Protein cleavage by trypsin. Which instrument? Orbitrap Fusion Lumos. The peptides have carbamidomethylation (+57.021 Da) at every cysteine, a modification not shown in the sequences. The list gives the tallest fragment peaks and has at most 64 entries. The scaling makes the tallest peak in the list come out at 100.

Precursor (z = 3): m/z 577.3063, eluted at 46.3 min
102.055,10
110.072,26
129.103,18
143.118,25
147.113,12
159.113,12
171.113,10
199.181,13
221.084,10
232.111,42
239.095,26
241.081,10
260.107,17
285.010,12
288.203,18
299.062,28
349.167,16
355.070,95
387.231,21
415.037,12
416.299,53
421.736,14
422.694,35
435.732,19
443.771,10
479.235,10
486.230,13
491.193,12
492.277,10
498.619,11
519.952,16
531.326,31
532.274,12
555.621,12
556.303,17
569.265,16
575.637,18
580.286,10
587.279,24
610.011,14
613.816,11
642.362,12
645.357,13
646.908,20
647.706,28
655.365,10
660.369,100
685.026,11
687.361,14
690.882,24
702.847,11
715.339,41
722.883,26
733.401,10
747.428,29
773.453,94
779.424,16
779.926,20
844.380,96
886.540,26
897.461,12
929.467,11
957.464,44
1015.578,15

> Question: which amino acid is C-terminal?
Lysine, K.

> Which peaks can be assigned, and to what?
  147.113 y(1) +K
  416.299 y(3) +LR
  531.326 y(4) +D
  660.369 y(5) +E
  773.453 y(6) +I
  387.231 y(6)^2
  886.540 y(7) +L
  443.771 y(7)^2
  1015.578 y(8) +E
  722.883 y(12)^2
  486.230 b(4)
  587.279 b(5) +T
  715.339 b(6) +Q
  844.380 b(7) +E
  422.694 b(7)^2
  957.464 b(8) +L
  479.235 b(8)^2
  129.103 y(1)-H2O
  642.362 y(5)-H2O
  569.265 b(5)-H2O
  349.167 b(6)-H2O^2
  102.055 a(1)
  929.467 a(8)

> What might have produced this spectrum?
EREATQELIEDLRK (confidence 99%)

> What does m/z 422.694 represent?
m/z 422.694 is due to b(7)^2, that is, the first 7 residues (EREATQE), charge 2+.

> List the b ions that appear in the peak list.
b4, b5, b6, b7 and b8.

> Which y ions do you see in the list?
y1, y3, y4, y5, y6, y7, y8 and y12.